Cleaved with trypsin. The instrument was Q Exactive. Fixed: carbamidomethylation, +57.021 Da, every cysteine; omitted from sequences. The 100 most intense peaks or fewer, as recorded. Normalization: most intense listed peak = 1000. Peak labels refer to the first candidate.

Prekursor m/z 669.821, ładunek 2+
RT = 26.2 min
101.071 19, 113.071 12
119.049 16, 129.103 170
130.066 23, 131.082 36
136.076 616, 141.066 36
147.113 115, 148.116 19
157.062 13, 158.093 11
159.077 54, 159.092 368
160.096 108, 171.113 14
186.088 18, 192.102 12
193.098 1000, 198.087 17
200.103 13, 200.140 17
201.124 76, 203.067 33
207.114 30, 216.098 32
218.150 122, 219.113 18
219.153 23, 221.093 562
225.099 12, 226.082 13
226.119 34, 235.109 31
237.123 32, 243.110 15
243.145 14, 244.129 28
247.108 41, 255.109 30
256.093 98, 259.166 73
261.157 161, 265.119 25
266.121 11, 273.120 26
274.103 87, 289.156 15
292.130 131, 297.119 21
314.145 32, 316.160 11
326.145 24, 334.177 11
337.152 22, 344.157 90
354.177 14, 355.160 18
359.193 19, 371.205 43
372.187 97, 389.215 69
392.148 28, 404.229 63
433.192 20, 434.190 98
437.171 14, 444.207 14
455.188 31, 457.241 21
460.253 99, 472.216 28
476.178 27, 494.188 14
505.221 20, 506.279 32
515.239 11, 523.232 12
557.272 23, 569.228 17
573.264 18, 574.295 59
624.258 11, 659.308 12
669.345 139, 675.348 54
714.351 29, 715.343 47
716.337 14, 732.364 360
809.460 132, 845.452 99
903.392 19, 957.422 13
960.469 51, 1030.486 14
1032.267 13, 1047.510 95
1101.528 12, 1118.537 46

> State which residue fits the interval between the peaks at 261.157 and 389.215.
The spacing of 128.058 matches glutamine (Q), whose residue mass is 128.059.

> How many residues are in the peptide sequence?
It has 13 residues.

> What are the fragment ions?
147.113: y1, 261.157: y2, 389.215: y3, 460.253: y4, 574.295: y5, 675.348: y6, 732.364: y7, 845.452: y8, 960.469: y9, 1047.510: y10, 1118.537: y11, 221.093: b2, 292.130: b3, 494.188: b5, 129.103: y1-H2O, 243.145: y2-H2O, 244.129: y2-NH3, 371.205: y3-H2O, 372.187: y3-NH3, 557.272: y5-NH3, 714.351: y7-H2O, 715.343: y7-NH3, 1030.486: y10-NH3, 1101.528: y11-NH3, 476.178: b5-H2O, 193.098: a2, 131.082: int. AS-CO, 141.066: int. AS-H2O, 158.093: int. NA-CO, 159.077: int. AS, 171.113: int. IG, 186.088: int. NA, 198.087: int. TN-H2O, 200.103: int. AQ, 203.067: int. SD, 207.114: int. YA-CO, 216.098: int. TN, 235.109: int. YA, 243.110: int. QN, 255.109: int. GTN-H2O, 256.093: int. ASD-H2O, 273.120: int. GTN, 274.103: int. ASD, 314.145: int. NAQ, 344.157: int. GTNA, 437.171: int. YASD, 101.071: Imm-Q, 136.076: Imm-Y, 148.116: y1 13C

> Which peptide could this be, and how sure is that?
#1 GYASDIGTNAQNK [0.99]